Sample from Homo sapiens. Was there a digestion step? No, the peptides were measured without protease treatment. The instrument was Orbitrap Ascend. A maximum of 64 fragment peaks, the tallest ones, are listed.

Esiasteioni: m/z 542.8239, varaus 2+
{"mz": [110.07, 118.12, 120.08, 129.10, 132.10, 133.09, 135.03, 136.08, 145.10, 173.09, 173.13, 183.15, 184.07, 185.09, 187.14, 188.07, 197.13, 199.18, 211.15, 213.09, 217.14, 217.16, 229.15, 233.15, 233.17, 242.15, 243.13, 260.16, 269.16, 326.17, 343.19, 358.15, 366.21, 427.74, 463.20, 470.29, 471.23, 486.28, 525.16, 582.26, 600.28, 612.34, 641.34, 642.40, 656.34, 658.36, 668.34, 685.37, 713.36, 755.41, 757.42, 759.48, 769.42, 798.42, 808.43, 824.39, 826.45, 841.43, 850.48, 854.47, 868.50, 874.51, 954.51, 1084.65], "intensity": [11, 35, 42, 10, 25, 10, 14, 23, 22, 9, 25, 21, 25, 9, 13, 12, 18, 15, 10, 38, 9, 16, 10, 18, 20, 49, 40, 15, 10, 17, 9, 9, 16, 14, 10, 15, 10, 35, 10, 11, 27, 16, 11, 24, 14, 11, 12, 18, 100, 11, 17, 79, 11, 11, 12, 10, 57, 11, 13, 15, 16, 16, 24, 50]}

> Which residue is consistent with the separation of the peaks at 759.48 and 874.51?
A residue mass of 115.03, that of aspartate (D), matches the observed gap of 115.03.

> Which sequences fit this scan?
LPDPFAKVVV (prob. 0.99)

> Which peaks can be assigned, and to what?
217.16  y2
759.48  y7
874.51  y8
486.28  y9++
211.15  b2
326.17  b3
641.34  b6
769.42  b7
868.50  b8
850.48  b8-H2O
183.15  a2
1084.65  p
642.40  internal PFAKVV
656.34  internal PDPFAK
120.08  imm. F

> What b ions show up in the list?
b2, b3, b6, b7 and b8.